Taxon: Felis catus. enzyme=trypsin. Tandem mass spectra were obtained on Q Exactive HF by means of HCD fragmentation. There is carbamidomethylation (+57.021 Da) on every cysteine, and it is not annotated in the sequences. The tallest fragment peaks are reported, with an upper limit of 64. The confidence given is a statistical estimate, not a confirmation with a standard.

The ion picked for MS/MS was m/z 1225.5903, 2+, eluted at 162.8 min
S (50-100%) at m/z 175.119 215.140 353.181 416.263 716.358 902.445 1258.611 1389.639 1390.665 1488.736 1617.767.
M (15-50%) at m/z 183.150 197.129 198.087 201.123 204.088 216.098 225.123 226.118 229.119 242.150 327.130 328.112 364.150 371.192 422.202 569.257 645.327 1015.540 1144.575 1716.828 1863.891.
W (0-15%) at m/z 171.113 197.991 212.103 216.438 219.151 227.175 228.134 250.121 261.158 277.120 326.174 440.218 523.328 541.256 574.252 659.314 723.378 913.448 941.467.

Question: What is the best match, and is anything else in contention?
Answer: ELQSEFVEVMNEIWANDQIR
Match confidence: confident, 99%

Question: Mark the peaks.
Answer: 175.12 y1; 198.09 int(QS-18); 201.12 int(VE-28); 215.14 a2; 216.10 int(QS); 225.12 b2-18; 229.12 int(VE); 242.15 int(LQ); 277.12 int(EF); 353.18 b3-18; 364.15 int(SEF); 371.19 b3; 416.26 y3; 440.22 b4-18; 569.26 b5-18; 645.33 y5; 716.36 y6; 902.45 y7; 1015.54 y8; 1144.58 y9; 1258.61 y10; 1389.64 y11; 1488.74 y12; 1617.77 y13; 1716.83 y14; 1863.89 y15

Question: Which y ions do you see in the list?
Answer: y1, y3, y5, y6, y7, y8, y9, y10, y11, y12, y13, y14 and y15.

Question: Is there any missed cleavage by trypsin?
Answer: No, none.